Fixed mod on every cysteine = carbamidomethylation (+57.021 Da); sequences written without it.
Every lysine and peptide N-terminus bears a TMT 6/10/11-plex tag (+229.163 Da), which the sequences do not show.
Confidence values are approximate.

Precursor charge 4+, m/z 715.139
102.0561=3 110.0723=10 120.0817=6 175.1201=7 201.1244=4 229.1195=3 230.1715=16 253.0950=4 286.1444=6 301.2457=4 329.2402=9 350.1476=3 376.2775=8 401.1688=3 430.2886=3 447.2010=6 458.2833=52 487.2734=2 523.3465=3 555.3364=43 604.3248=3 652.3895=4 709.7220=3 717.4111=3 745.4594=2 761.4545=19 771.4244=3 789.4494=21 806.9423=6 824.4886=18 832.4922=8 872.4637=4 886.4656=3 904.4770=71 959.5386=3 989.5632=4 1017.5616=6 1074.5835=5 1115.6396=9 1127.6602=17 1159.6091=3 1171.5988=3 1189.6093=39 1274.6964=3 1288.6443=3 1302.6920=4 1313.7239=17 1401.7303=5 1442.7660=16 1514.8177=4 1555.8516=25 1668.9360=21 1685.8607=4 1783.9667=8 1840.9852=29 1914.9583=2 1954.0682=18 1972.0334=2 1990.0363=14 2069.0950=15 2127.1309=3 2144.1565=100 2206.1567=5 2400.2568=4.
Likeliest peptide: VEPPHDLGDILEGEFRPGFFK [99%]
Mods: only the fixed ones | Molecular formula: C128[13C]8H203N29[15N]2O36 | Calculated mass: 2856.5216 Da | Intensity explained: 73% | Bonds covered: 16 of 20 | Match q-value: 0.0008 | Order taken from the database: G13-E14, F15-R16, P17-F19
Assigned peaks: 904.4770 -> b6; 458.2833 -> b2; 555.3364 -> b3; 1189.6093 -> b9; 1840.9852 -> y14; 1555.8516 -> y11; 789.4494 -> b5; 1668.9360 -> y12; 761.4545 -> a5; 824.4886 -> y5; 1954.0682 -> y15; 1313.7239 -> y9; 1127.6602 -> y7; 1442.7660 -> y10; 230.1715 -> whole tag; 2069.0950 -> y16; 110.0723 -> H immonium; 329.2402 -> b1; 1783.9667 -> y13; 376.2775 -> y1; 1017.5616 -> b7; 120.0817 -> F immonium; 447.2010 -> internal-PPHD; 2206.1567 -> y17; 1074.5835 -> b8; 652.3895 -> b4; 2400.2568 -> y19; 201.1244 -> internal-DL-CO; 989.5632 -> a7; 301.2457 -> a1; 1302.6920 -> b10; 253.0950 -> internal-HD; 1171.5988 -> b9-H2O; 886.4656 -> b6-H2O; 102.0561 -> E immonium; 430.2886 -> a2; 1274.6964 -> a10; 523.3465 -> y2; 229.1195 -> internal-DL; 401.1688 -> internal-DLGD; 350.1476 -> internal-PHD

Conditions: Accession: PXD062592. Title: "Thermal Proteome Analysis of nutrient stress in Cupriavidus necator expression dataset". Origin (species): Cupriavidus necator H16. Recorded for this sample: strain: H16; material: cells. Proteins were digested with trypsin. Instrument | Q Exactive. Note that fragments of known charge are reported as if singly charged.